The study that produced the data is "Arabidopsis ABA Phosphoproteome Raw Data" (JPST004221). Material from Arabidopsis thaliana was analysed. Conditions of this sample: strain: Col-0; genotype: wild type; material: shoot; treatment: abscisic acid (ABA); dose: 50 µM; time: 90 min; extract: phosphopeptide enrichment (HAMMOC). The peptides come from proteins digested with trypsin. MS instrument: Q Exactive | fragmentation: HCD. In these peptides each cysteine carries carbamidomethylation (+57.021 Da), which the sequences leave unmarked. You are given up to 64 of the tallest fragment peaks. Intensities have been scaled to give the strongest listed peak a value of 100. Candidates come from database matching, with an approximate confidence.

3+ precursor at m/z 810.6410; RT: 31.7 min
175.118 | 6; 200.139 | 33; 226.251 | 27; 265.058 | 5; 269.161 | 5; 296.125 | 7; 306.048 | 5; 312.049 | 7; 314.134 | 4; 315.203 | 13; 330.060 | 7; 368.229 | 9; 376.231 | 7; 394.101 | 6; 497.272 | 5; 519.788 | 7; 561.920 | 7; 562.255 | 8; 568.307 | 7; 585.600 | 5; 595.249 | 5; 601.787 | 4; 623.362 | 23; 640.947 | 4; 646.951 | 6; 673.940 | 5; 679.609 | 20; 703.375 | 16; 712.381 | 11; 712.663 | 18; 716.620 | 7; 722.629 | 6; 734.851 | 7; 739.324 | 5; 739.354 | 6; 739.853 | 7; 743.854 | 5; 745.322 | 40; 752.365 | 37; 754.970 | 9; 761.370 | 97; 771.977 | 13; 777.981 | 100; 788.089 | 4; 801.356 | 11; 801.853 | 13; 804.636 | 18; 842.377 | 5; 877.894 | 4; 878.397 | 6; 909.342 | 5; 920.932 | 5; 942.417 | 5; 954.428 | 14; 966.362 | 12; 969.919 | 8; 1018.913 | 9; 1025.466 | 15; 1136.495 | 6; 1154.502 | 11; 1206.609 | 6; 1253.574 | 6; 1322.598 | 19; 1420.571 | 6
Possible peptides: {"S[Phospho]PEPHDS[Phospho]S[Phospho]EADSAEKPTHIR": "60%", "S[Phospho]PEPHDS[Phospho]SEADS[Phospho]AEKPTHIR": "5%"}
Same sequence; the site is what is uncertain.
Observed mass: 2428.901 Da
Peaks accounted for (first sequence):
ion	m/z
y1	175.12
y5	623.36
y6(2+)	376.23
y9(2+)	519.79
y17(2+)	1018.91
y17(3+)	679.61
y19(3+)	754.97
b2	265.06
b3	394.10
y11-H2O	1206.61
y17-H3PO4(2+)	969.92
b3-H3PO4	296.13
p-H3PO4(3+)	777.98
p-H2O(3+)	804.64